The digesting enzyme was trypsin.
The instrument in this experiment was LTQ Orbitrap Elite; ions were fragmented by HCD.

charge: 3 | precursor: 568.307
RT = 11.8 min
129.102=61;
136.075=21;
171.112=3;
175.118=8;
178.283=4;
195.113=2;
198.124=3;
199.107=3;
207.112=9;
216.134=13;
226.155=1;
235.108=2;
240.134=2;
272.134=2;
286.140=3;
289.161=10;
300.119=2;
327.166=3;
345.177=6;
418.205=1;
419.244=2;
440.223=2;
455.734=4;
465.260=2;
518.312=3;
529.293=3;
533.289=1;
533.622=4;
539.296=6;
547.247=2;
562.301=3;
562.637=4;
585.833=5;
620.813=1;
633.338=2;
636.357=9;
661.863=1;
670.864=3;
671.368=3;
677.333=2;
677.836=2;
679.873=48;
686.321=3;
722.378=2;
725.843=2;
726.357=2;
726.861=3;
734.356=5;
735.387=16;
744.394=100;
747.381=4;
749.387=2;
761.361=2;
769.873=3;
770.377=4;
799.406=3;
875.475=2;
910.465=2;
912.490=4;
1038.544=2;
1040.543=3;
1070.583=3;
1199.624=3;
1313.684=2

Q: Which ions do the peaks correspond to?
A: {"175.118": "y1", "289.161": "y2", "418.205": "y3", "547.247": "y4", "465.260": "y7^2+", "529.293": "y8^2+", "585.833": "y9^2+", "636.357": "y10^2+", "679.873": "y11^2+", "744.394": "y12^2+", "539.296": "y13^3+", "216.134": "b2", "345.177": "b3", "272.134": "y2-17", "686.321": "y5-17", "799.406": "y6-17", "912.490": "y7-17", "1040.543": "y8-17", "670.864": "y11-18^2+", "735.387": "y12-18^2+", "198.124": "b2-18", "199.107": "b2-17", "327.166": "b3-18", "562.301": "parent-18^3+", "562.637": "parent-17^3+", "671.368": "y11-18^2+ iso1"}

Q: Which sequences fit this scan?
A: SKESTLQLIREENR
Probability correct: 99%